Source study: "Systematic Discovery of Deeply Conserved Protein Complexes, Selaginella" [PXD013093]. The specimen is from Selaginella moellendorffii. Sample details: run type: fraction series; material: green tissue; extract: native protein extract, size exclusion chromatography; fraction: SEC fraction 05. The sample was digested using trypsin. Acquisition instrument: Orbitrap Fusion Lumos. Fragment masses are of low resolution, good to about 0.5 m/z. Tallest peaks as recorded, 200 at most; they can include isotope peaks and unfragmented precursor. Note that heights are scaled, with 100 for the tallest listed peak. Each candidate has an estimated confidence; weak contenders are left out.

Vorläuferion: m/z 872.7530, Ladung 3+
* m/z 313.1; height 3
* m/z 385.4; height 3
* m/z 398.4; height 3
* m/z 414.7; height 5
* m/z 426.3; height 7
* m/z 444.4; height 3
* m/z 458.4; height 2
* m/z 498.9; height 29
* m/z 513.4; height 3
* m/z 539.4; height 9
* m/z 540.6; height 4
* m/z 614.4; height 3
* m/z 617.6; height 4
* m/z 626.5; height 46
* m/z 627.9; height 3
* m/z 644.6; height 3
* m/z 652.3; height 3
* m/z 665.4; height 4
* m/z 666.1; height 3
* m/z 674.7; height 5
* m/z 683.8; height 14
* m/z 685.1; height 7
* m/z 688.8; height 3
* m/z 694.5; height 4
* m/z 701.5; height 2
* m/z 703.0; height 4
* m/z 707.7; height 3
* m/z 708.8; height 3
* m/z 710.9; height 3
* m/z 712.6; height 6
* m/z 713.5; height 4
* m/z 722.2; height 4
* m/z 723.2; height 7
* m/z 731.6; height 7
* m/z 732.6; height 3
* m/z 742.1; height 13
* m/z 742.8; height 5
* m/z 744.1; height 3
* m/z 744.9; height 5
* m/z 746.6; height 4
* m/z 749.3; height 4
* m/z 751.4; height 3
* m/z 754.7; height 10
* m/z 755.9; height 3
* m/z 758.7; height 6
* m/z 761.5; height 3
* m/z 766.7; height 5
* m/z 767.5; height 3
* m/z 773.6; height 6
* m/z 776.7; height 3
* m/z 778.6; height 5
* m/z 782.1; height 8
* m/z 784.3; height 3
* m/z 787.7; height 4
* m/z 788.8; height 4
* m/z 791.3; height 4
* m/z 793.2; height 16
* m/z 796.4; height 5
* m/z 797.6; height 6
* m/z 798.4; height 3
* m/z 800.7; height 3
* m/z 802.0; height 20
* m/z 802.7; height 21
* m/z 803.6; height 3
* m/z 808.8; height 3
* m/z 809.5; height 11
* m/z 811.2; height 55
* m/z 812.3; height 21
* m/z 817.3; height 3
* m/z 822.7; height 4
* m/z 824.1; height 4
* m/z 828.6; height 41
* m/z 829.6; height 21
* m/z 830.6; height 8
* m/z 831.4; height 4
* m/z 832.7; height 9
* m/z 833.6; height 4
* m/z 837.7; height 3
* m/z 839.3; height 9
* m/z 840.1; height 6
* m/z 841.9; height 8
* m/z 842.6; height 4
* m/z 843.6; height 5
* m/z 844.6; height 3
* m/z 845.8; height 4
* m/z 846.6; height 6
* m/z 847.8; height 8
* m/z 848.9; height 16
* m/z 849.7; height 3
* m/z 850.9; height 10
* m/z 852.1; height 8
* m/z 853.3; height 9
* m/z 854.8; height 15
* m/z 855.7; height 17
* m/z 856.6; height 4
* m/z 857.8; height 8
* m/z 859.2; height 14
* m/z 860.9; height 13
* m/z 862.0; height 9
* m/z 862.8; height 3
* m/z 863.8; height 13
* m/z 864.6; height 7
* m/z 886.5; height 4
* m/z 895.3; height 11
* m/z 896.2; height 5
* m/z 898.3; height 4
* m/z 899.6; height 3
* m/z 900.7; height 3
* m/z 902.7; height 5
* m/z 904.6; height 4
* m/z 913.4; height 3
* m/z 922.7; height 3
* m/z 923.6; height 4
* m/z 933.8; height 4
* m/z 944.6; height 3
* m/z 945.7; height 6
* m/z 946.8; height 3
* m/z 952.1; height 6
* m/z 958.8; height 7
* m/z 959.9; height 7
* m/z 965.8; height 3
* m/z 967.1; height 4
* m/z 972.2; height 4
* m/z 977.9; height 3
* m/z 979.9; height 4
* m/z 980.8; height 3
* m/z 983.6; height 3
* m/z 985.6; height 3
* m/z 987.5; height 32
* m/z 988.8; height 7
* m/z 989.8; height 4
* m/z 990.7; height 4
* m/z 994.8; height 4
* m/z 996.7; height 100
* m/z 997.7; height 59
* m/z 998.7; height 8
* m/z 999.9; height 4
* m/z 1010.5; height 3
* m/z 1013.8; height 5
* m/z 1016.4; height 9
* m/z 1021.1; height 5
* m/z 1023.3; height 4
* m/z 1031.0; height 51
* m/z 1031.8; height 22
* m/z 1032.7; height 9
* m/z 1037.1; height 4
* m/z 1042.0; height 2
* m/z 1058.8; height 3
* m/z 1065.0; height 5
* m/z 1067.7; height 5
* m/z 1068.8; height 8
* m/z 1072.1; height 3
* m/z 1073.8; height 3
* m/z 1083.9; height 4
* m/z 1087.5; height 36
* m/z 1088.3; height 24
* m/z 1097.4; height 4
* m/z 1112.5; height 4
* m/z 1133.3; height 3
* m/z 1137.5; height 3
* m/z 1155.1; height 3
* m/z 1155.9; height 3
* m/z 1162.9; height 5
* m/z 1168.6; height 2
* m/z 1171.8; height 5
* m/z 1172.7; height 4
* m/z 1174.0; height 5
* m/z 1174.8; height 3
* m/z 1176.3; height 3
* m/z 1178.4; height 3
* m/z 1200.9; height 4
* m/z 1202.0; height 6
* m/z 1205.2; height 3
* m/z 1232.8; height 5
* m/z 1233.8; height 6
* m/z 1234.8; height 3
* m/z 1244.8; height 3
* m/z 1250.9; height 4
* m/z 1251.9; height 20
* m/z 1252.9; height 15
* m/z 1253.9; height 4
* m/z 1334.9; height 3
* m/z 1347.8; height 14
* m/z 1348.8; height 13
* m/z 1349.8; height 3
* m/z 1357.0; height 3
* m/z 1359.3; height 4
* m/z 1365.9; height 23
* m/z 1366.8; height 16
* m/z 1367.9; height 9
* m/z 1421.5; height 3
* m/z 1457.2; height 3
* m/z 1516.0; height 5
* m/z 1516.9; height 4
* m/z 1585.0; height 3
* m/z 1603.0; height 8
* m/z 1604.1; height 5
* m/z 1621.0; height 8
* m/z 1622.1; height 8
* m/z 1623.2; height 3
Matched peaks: 458.4: y3 +WPR | 731.6: y6 +GSE | 828.6: y7 +P | 899.6: y8 +A | 996.7: y9 +P | 498.9: y9++ | 1067.7: y10 +A | 1251.9: y12 +PS | 1031.0: y21++ | 1087.5: y22++ +L | 782.1: y24+++ +GL | 444.4: b5 | 701.5: b8 +LSG | 994.8: b11 +GVH | 1365.9: b15 | 683.8: b15++ | 1621.0: b18 +PSA | 811.2: b18++ | 895.3: b20++ +PA | 539.4: b6-H2O | 1347.8: b15-H2O | 802.0: b18-H2O++ | 540.6: b6-H2O M+1 | 732.6: y6 M+1 | 829.6: y7 M+1 | 997.7: y9 M+1 | 1252.9: y12 M+1 | 1348.8: b15-H2O M+1 | 1622.1: b18 M+1
Peptide: ESGGLLSGGVHGQADPSAPAPGSEWPR (confidence 99%)
Mass error: +0.3 ppm | Bond coverage: 12 of 26 | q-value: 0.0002 | From protein: Uncharacterized protein (SELMODRAFT_438802, D8QZJ4) | Protein positions: 137-163 | Measured neutral mass: 2615.237 Da